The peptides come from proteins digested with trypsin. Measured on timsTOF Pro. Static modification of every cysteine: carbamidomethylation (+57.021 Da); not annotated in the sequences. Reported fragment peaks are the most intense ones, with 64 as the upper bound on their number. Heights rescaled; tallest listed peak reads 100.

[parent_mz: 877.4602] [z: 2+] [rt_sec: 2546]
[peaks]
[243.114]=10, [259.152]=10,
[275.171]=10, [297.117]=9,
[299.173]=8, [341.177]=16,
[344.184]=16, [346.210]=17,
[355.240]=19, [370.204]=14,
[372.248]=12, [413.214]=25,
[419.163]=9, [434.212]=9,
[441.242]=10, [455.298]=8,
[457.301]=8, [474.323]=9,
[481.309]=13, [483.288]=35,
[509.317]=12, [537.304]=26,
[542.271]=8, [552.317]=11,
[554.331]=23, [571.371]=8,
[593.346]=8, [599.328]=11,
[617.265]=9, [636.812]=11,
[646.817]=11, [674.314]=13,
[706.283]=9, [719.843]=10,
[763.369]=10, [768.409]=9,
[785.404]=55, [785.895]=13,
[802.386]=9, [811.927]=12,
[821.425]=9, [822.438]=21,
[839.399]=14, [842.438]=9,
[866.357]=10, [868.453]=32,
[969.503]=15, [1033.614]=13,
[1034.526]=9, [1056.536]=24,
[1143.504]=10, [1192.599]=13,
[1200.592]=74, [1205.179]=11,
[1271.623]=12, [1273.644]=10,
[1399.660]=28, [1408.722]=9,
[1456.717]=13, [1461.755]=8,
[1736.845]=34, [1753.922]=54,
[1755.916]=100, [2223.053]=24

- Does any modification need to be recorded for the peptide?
  Modifications to report: none.

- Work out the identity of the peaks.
  y(2) +QK at 275.17, y(3) +A at 346.21, y(7) at 822.44, y(8) +F at 969.50, y(9) +S at 1056.54, y(11) +GS at 1200.59, y(12) +A at 1271.62, y(13) +Q at 1399.66, y(14) +G at 1456.72, b(4) at 355.24, b(5) +Q at 483.29, b(6) +A at 554.33, b(9) +GSS at 785.40, b(14) at 1408.72, y(14)-H2O^2 at 719.84, y(16)-H2O^2 at 811.93, b(6)-NH3 at 537.30, b(7)-H2O at 593.35, b(15)-H2O at 1461.76, a(5) at 455.30, precursor-H2O^2 at 868.45, precursor at 1753.92, int(LGQ) at 299.17

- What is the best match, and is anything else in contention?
  LALGQAGSSFTFEVAQK
Confidence: 0.99

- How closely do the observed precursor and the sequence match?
  Compared with the calculated m/z (877.4596), the error amounts to +0.7 ppm.